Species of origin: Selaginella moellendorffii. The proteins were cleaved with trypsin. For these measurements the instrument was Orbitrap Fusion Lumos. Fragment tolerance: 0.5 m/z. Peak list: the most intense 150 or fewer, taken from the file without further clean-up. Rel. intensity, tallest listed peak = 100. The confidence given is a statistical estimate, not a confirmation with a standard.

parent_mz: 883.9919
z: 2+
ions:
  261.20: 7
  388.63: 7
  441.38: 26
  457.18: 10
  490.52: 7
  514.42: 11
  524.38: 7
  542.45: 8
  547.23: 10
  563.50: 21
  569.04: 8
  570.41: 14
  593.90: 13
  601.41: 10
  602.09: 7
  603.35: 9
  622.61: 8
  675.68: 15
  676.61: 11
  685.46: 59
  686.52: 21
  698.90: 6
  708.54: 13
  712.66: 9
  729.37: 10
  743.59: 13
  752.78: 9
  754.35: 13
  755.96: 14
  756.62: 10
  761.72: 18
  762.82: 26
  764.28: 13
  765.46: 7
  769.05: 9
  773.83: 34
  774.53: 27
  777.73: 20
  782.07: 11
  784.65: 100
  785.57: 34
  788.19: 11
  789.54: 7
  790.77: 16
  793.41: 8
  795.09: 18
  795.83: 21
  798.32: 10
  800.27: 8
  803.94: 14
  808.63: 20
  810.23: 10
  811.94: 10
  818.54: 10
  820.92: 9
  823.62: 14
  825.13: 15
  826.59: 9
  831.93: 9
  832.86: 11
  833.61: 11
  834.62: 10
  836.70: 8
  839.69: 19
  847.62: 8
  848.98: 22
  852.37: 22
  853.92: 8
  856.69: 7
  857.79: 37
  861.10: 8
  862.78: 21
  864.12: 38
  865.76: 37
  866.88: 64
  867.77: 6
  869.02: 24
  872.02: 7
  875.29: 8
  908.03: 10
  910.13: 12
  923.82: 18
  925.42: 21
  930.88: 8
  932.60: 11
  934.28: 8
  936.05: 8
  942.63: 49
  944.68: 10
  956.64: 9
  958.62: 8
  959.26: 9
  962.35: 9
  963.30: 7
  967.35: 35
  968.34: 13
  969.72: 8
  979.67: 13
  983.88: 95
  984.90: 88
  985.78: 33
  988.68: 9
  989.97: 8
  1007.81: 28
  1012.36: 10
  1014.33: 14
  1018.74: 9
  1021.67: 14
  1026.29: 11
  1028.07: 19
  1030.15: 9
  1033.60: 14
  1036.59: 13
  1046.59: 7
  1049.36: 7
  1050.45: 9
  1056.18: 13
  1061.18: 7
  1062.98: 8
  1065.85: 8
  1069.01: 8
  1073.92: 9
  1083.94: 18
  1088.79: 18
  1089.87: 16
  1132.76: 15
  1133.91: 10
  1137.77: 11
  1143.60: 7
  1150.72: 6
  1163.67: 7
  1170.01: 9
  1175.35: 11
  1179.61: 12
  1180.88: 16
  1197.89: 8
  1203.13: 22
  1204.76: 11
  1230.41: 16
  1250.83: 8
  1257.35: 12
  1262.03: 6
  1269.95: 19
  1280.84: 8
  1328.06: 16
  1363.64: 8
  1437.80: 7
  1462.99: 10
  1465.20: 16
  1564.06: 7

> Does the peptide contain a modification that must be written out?
Yes. To report: acetylation on the N-terminus.

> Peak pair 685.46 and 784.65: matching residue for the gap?
Taking the difference yields 99.19, in agreement with valine (V), residue mass 99.07.

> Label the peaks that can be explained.
y4 563.50
y6 +PL 773.83
y8 +PL 983.88
y10 +DV 1197.89
b4 441.38
b5 +E 570.41
b6 +D 685.46
b7 +V 784.65
b11 1204.76
y9-NH3 1065.85
a5 542.45
precursor-H2O++ 875.29
b6 iso1 686.52
b7 iso1 785.57

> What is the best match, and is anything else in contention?
[+42.0106]-GEIVEDVPLPLLFQR (confidence 0.95)

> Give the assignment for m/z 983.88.
m/z 983.88 is assigned as y8, that is, the last 8 residues (PLPLLFQR), charge 1+.

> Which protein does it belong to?
PP2A regulatory subunit TAP46 (SELMODRAFT_130759, D8T345), residues 2 to 16; number of other genes with the same peptide: 1.